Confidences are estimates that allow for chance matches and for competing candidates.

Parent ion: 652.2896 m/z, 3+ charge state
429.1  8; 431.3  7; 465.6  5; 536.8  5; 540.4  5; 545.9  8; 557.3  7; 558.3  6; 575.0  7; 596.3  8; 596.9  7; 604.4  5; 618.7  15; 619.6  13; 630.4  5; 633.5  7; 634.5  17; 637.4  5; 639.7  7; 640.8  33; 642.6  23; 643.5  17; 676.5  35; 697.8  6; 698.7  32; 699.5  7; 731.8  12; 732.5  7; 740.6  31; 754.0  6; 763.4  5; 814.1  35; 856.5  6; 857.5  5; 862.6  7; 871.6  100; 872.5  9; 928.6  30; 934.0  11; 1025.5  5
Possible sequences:
- VNDFQC[+57.0215]TC[+57.0215]PEGWTGKR (0.99)
Modifications: carbamidomethylation on C6 and carbamidomethylation on C8
Calculated monoisotopic mass: 1953.8462 Da
Explained intensity: 48%
Bond coverage: 8 of 15
Protein match: Fibropellin-1 (A0A8W8JHD7)
Precursor neutral mass: 1953.847 Da
Peak identities: 545.9 is y9++, 596.3 is y10++, 604.4 is b5, 630.4 is y5-NH3, 676.5 is y11++, 731.8 is y12-NH3++ or y12-H2O++, 740.6 is y12++, 814.1 is y13++, 871.6 is y14++, 928.6 is y15++, 1025.5 is b8

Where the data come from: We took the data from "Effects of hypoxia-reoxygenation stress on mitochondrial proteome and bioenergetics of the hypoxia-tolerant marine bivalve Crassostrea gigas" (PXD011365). The analysed material came from Magallana gigas. Recorded for this sample: material: gill mitochondria; extract: phosphoprotein-enriched mitochondrial proteins. Protease for the digest: trypsin. Fragment tolerance: 0.5 m/z.